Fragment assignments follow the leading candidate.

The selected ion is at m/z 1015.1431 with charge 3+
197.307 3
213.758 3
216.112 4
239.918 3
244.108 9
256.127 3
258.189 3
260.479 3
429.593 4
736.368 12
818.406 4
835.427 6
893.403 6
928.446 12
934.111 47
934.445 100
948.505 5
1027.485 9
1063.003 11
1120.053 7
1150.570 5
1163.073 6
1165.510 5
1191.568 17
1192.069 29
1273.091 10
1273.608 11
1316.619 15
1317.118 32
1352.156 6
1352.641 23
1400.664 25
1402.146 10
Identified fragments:
736.37,y6
835.43,y7
948.51,y8
1150.57,y10
818.41,y14^2
1027.49,y18^2
1063.00,y19^2
1163.07,y21^2
1191.57,y22^2
1273.09,y23^2
1316.62,y24^2
1352.16,y25^2
1400.66,y26^2
934.11,y26^3
244.11,b2
216.11,a2
256.13,int. PAS
934.45,y26^3 13C
1192.07,y22^2 13C
1317.12,y24^2 13C
Plausible peptides:
#1 GWPASYGSLASSEDLKDESDLVVEGFER - high, 90%
Monoisotopic mass: 3042.4094 Da
Mass error: -0.6 ppm
Matched intensity: 79%
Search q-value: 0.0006
Source protein: 6-aminohexanoate-cyclic-dimer hydrolase (nylA2, A0A0D8FW29)
Location: 176-203
Species: Ferrimicrobium acidiphilum
Precursor neutral mass: 3042.407 Da

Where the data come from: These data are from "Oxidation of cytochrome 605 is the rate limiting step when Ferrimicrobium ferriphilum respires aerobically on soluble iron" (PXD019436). Organism of origin: Ferrimicrobium acidiphilum DSM 19497. Sample conditions: strain: DSM 19497; material: cells. The proteins underwent trypsin digestion. Note that the data were acquired on Orbitrap Fusion with HCD fragmentation.